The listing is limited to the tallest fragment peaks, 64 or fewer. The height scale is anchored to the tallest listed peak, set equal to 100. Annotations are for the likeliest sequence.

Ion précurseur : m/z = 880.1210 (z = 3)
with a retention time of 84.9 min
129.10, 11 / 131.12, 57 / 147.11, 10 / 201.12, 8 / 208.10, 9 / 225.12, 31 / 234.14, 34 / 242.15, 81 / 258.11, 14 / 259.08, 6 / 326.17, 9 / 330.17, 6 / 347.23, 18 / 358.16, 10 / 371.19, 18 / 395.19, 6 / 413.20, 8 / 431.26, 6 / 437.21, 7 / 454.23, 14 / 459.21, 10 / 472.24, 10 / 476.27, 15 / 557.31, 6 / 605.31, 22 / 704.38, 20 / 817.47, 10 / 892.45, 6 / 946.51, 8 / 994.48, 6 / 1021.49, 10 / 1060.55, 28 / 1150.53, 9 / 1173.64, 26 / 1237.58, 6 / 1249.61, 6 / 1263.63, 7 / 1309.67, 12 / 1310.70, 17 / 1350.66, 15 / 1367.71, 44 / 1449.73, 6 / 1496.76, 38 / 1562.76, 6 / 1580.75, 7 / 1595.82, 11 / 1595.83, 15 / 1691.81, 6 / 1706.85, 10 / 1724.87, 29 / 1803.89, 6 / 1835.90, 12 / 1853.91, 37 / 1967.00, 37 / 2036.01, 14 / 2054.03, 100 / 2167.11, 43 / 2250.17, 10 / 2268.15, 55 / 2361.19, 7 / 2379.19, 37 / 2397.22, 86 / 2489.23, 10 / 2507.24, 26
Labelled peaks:
* 147.11 = y1 +K
* 234.14 = y2 +S
* 347.23 = y3 +I
* 476.27 = y4 +E
* 605.31 = y5 +E
* 704.38 = y6 +V
* 817.47 = y7 +I
* 946.51 = y8 +E
* 1060.55 = y9 +N
* 1173.64 = y10 +L
* 1310.70 = y11 +H
* 1367.71 = y12 +G
* 1496.76 = y13 +E
* 1595.83 = y14 +V
* 1724.87 = y15 +E
* 1853.91 = y16 +E
* 1967.00 = y17 +L
* 2054.03 = y18 +S
* 2167.11 = y19 +L
* 2268.15 = y20 +T
* 2397.22 = y21 +E
* 242.15 = b2 +LQ
* 371.19 = b3 +E
* 472.24 = b4 +T
* 1706.85 = y15-H2O
* 1835.90 = y16-H2O
* 2036.01 = y18-H2O
* 2250.17 = y20-H2O
* 2379.19 = y21-H2O
* 2507.24 = y22-H2O
* 225.12 = b2-NH3
* 454.23 = b4-H2O
* 201.12 = int LS
* 258.11 = int QE
* 330.17 = int SLE
* 358.16 = int EEV
Call: LQETLSLEEVEGHLNEIVEEISK
Posterior probability: 99%
Elemental formula: C114H188N28O43 | Calculated monoisotopic mass: 2637.3385 Da | Precursor mass error: +1.0 ppm | Matched intensity: 79% | Bond coverage: 21 of 22 | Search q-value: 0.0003 | Observed mass: 2637.341 Da | Order not shown by the fragments: L1-Q2

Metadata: The peptides come from proteins digested with trypsin.